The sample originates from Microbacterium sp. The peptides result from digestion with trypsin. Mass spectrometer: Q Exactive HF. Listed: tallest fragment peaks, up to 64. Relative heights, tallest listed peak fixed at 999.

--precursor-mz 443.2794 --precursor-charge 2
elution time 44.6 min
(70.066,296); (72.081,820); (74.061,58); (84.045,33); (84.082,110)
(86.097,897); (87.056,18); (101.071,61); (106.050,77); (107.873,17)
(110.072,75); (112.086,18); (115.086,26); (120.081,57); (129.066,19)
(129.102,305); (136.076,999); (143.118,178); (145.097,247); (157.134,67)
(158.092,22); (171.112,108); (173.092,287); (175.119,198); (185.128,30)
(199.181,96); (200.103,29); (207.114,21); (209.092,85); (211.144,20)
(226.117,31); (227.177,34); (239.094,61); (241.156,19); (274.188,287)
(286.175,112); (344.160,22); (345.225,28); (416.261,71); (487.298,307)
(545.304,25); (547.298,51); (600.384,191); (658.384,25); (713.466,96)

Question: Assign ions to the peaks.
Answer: imm V 72.081; a1 74.061; imm L/I 86.097; imm R-NH3 112.086; AV-CO internal 143.118; a2 145.097; AL-CO internal 157.134; y1-NH3 158.092; AV internal 171.112; b2 173.092; y1 175.119; AL internal 185.128; LL-CO internal 199.181; LL internal 227.177; b3 286.175; y3 345.225; y4 416.261; y5 487.298; y6 600.384; y7 713.466

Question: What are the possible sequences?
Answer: TALLAAVAR
Match confidence: 99%

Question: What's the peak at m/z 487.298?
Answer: That's y5 at m/z 487.298, in other words the last 5 residues (AAVAR), charge 1+.

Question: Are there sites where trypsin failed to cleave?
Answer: None.

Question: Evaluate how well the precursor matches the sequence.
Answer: That is an error of -0.1 ppm, since the calculated m/z is 443.2795.

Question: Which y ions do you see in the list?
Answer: y1, y3, y4, y5, y6 and y7.